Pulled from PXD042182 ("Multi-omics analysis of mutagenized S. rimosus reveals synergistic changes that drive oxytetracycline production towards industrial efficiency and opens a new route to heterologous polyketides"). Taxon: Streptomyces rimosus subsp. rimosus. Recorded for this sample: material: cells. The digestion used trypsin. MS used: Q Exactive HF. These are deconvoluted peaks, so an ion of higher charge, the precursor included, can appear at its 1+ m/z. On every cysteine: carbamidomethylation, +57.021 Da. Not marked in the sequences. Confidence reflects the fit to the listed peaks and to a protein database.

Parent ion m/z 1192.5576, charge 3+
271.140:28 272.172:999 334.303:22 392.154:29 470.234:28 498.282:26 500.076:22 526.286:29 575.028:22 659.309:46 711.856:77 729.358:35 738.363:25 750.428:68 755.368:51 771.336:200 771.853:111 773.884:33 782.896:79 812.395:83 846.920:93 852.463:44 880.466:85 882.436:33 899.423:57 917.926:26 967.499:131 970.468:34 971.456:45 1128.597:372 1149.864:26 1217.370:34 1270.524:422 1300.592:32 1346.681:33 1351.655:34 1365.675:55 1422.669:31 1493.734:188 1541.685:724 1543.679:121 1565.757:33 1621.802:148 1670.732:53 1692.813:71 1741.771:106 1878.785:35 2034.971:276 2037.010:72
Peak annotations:
272.172 → y2 +PR
755.368 → y7
812.395 → y8 +G
899.423 → y9 +S
970.468 → y10 +A
1300.592 → y14
1541.685 → y17 +PGS
771.336 → y17++
1670.732 → y18 +E
1741.771 → y19 +A
271.140 → b3 +NGV
498.282 → b5 +AR
880.466 → b9
967.499 → b10 +S
1365.675 → b14
711.856 → b15++ +G
1493.734 → b16 +A
782.896 → b17++ +A
1621.802 → b18 +G
1692.813 → b19 +A
846.920 → b19++
882.436 → b20++ +A
2034.971 → b23 +AAE
738.363 → b16-H2O++
773.884 → b17-H2O++
Possible identities:
1. NGVARPEGVSPETAGAAGAAAAEPGSGSGEASGPAEADPR | very strong, 99%
Modifications: none
Error: -0.3 ppm
Backbone bonds with an ion: 20 of 39
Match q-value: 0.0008
Source protein: Zinc-responsive transcriptional regulator (SRIMR7_24235, A0ABY3Z4M2)
Protein positions: 6-45
Taxon: Streptomyces rimosus
Precursor neutral mass: 3574.651 Da